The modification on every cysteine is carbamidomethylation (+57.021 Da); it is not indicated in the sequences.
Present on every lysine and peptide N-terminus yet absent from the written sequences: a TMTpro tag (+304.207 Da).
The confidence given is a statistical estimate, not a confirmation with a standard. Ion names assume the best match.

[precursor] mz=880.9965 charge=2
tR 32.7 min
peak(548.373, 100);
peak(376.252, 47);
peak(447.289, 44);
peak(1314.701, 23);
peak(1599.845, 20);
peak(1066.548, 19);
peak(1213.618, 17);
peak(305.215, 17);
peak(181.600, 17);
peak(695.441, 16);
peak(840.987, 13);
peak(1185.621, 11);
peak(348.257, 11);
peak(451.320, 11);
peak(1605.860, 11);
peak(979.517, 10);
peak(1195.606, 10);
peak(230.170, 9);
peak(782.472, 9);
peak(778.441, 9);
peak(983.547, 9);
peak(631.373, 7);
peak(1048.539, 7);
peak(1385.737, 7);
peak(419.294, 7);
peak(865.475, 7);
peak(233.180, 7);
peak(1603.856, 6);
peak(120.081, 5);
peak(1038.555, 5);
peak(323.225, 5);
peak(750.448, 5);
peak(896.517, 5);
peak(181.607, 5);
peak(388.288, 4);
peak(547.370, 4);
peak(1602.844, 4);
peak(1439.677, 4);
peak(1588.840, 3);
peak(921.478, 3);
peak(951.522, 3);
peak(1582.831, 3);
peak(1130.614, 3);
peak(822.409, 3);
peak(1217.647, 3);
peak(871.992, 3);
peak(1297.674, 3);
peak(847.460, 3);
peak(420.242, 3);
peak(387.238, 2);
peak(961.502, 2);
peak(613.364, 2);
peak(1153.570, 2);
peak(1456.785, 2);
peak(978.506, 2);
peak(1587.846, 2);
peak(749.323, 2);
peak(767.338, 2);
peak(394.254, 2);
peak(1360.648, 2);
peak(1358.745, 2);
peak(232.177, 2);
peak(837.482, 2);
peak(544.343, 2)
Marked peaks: 548.37 [y2]; 376.25 [b1]; 447.29 [b2]; 1314.70 [y9]; 1066.55 [b8]; 1213.62 [b9]; 305.22 [tag ion]; 695.44 [y3]; 1185.62 [a9]; 348.26 [a1]; 451.32 [y1]; 979.52 [b7]; 1195.61 [b9-18]; 782.47 [y4]; 778.44 [b5]; 983.55 [y6]; 631.37 [b4]; 1048.54 [b8-18]; 1385.74 [y10]; 419.29 [a2]; 865.48 [b6]; 120.08 [Imm-F]; 1038.56 [a8]; 750.45 [a5]; 896.52 [y5]; 951.52 [a7]; 1130.61 [y7]; 1217.65 [y8]; 871.99 [prec-18^2]; 1297.67 [y9-17]; 847.46 [b6-18]; 961.50 [b7-18]; 613.36 [b4-18]; 837.48 [a6]; 544.34 [b3]
Rank 1: AAPSFSNSFPK [confident, 99%]
PTMs: only the fixed ones
Chemical formula: C69[13C]14H127N15[15N]4O22
Calculated monoisotopic mass: 1759.9754 Da
Precursor error: +1.7 ppm
Explained intensity: 75%
Species: Mus musculus
Observed mass: 1759.978 Da
Stretches of unproven order: none

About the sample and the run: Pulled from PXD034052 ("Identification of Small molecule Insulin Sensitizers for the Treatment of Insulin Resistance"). The sample derives from Mus musculus. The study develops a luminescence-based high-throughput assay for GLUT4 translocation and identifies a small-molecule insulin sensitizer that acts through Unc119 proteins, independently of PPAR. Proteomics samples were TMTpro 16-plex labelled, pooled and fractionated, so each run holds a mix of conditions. Experimental condition: multiplex: pooled TMTpro-16plex channels of mixed experimental conditions. Protease for the digest: trypsin. Fragmentation by HCD; spectra measured on Orbitrap Eclipse.